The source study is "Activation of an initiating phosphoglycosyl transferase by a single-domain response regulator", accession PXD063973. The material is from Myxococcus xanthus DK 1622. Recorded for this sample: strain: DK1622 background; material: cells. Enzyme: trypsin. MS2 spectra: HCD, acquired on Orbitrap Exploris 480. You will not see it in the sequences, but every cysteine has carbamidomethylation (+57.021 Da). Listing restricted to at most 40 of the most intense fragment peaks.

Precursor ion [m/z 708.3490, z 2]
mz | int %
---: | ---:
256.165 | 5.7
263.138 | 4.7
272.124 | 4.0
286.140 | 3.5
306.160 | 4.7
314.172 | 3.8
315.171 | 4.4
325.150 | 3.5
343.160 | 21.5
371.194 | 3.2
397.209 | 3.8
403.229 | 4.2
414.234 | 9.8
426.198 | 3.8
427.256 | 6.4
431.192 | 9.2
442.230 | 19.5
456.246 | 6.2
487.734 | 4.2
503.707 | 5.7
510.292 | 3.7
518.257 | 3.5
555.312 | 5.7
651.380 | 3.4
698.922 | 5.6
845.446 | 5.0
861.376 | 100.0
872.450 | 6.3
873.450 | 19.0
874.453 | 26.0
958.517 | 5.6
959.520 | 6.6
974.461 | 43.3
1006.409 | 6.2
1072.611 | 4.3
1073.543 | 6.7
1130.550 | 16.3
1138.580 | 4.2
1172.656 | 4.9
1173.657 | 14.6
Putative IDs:
  ADVGVLPMDDVER 90%
Molecular formula: C59H98N16O22S | Monoisotopic mass: 1414.6762 Da | Matched intensity: 61% | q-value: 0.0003 | From protein: Glycosyl transferase, group 1 (MXAN_2992, Q1D822) | Location: 241-253 | Taxon: Myxococcus xanthus | Peptide ends: one end was not made by the enzyme | Order not shown by the fragments: A1-V3, P7-D9, V11-R13
Marked peaks:
mz,ion
256.165,int. VGV
272.124,int. DVG
286.140,b3
325.150,b4-H2O
343.160,b4
371.194,int. DVGV
403.229,y3
414.234,a5
431.192,y7++
442.230,b5
487.734,y8++
518.257,y4
555.312,b6
861.376,y7
974.461,y8
1130.550,y10